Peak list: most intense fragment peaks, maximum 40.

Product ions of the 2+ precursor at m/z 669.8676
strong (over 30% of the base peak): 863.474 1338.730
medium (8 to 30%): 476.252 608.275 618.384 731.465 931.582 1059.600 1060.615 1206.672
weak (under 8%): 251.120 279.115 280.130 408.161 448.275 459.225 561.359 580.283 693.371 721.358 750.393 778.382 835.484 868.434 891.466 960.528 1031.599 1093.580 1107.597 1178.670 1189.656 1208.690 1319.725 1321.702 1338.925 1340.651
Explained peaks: 448.28: y4; 561.36: y5 +I; 618.38: y6 +G; 731.47: y7 +L; 931.58: y8 +K[Lactyl]; 1060.62: y9 +E; 279.12: b2 +MF; 408.16: b3 +E; 608.28: b4 +K[Lactyl]; 721.36: b5 +L; 778.38: b6 +G; 891.47: b7 +I; 251.12: a2; 580.28: a4; 863.47: a7; 1338.73: prec
Sequence: MFEK[Lactyl]LGISTIK - 90%
Chemical formula: C61H103N13O18S; Matched intensity: 66%; Bonds covered: 6 of 10; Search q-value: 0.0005; Protein's organism: Mus musculus; Measured neutral mass: 1337.721 Da; Residues the ladder does not order: M1-F2, S8-K11

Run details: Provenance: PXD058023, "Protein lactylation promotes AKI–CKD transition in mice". Species of origin: Mus musculus. The sample: material: kidney. The proteins underwent trypsin digestion. Acquisition instrument: timsTOF Pro. Fragments with a clear isotope pattern were recalculated as singly charged ions.